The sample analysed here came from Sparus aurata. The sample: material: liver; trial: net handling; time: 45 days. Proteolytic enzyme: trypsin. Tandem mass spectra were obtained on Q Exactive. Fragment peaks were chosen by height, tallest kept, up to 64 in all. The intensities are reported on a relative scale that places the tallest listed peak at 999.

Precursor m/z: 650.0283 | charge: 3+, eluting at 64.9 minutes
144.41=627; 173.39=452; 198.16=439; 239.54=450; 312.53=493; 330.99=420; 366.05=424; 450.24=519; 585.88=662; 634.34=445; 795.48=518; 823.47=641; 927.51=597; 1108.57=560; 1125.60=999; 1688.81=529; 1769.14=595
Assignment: NRQPTIIPTPNSNVAIGR, possible, 60%
Precursor neutral mass: 1947.063 Da
Assigned peaks:
144.41=627 ?; 173.39=452 ?; 198.16=439 ?; 239.54=450 ?; 312.53=493 ?; 330.99=420 ?; 366.05=424 ?; 450.24=519 ?; 585.88=662 ?; 634.34=445 ?; 795.48=518 a7; 823.47=641 b7; 927.51=597 y9; 1108.57=560 y11-NH3; 1125.60=999 y11; 1688.81=529 ?; 1769.14=595 ?